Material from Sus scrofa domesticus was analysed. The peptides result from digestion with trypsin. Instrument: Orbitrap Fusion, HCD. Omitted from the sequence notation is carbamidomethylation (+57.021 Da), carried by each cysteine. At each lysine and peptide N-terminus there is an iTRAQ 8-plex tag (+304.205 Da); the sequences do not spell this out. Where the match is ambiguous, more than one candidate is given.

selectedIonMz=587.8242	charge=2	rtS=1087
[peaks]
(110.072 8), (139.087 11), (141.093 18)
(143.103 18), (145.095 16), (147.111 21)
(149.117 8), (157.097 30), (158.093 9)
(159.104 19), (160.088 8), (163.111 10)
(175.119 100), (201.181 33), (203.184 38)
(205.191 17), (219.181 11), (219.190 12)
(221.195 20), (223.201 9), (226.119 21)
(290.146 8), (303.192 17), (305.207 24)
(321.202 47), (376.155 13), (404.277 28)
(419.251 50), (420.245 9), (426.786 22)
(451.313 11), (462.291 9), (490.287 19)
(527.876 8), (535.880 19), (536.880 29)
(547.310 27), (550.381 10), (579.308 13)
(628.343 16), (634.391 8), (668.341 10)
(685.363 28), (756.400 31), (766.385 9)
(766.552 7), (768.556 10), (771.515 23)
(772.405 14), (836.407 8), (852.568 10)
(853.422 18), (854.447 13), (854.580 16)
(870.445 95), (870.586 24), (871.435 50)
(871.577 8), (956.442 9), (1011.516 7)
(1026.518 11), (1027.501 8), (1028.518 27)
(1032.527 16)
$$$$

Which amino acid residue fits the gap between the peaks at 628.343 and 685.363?
They sit 57.020 apart, and that matches glycine (G) (residue mass 57.021).

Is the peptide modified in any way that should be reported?
No reportable modification.

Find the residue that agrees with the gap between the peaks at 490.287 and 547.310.
The spacing of 57.023 matches glycine (G), whose residue mass is 57.021.

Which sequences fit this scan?
NAGPQIDR (99%)

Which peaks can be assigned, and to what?
158.09: y1-NH3
175.12: y1
226.12: internal AGP
290.15: y2
419.25: b1
462.29: a2
490.29: b2
547.31: b3
579.31: precursor-NH3++
628.34: y5
668.34: y6-NH3
685.36: y6
756.40: y7

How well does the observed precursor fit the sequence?
The theoretical value, m/z 587.8277, yields a relative error of -6.0 ppm.